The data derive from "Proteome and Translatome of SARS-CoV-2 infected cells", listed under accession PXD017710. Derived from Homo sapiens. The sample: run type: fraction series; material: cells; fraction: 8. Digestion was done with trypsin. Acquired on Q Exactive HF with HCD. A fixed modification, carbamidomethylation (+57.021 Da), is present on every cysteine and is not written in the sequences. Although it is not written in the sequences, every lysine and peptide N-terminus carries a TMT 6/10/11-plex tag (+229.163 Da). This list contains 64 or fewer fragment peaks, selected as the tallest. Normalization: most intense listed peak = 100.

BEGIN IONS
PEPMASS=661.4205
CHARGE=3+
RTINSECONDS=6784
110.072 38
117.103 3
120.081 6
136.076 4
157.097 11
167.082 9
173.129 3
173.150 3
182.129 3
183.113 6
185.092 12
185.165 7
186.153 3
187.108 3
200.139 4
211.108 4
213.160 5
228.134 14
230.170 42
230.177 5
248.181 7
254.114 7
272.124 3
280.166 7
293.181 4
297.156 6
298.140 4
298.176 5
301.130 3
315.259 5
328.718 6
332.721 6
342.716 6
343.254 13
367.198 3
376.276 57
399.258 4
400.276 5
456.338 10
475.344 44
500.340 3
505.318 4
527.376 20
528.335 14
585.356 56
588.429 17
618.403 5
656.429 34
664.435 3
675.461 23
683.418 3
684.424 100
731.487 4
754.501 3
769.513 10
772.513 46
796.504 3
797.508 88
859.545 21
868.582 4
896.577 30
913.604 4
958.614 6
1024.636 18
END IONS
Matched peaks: y1 +K = 376.28, y2 +V = 475.34, y3 +L = 588.43, y4 +S = 675.46, y5 +P = 772.51, y6 +S = 859.55, y7 +V = 958.61, b1 +L = 343.25, b2 +G = 400.28, b3 +Q = 528.34, b4 +G = 585.36, b5 +V = 684.42, b6 +L = 797.51, b7 +V = 896.58, b8 +Q = 1024.64, y5-H2O = 754.50, a1 = 315.26, a3 = 500.34, a5 = 656.43, a6 = 769.51, a7 = 868.58, internal GV = 157.10, internal SP-H2O = 167.08, internal SP = 185.09, internal VL-CO = 185.17, internal VS = 187.11, internal VQ-CO = 200.14, internal VL = 213.16, internal VQ = 228.13, internal SPS-H2O = 254.11, internal SPS = 272.12, internal PSL-H2O = 280.17, internal PSL = 298.18, cleaved tag = 230.17
Proposed peptides:
#1 LGQGVLVQVSPSLVK 99%
Formula: C85[13C]8H162N20[15N]2O24 | Theoretical neutral mass: 1981.2341 Da | Explained intensity: 80% | Backbone bonds with an ion: 14 of 14 | Residues the ladder does not order: none